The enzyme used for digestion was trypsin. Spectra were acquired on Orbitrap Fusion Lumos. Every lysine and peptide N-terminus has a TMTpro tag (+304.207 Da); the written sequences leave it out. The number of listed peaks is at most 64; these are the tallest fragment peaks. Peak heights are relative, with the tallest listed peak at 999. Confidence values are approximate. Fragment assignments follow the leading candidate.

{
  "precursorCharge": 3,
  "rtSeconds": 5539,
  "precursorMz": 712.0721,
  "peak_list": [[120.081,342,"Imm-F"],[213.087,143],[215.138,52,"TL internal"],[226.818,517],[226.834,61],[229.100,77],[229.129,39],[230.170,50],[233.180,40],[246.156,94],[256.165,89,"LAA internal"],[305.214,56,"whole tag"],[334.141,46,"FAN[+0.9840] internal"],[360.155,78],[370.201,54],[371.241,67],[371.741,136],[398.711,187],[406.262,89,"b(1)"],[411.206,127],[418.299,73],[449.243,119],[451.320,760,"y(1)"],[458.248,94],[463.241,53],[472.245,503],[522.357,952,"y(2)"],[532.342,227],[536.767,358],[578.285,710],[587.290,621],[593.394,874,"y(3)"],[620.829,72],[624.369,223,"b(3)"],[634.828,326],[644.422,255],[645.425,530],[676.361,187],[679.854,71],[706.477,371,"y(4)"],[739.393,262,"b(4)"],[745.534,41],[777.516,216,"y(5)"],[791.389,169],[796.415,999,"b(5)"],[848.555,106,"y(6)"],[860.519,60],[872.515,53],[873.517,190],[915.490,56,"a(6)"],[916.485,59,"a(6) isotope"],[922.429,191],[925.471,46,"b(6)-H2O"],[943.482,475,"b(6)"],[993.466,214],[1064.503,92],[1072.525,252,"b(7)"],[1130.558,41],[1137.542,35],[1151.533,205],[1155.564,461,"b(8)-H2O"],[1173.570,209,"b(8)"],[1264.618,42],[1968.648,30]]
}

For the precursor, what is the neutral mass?
Using (m/z − 1.00728) × 3, the mass is 2133.194 Da.

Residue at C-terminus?
Lysine, symbol K.

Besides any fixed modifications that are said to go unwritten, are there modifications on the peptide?
Yes. Present: deamidation on N4.

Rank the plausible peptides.
  TFAN[+0.9840]GFETLAALAAK - 99%

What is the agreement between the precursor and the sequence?
Calc. m/z 712.0728, error -1.0 ppm.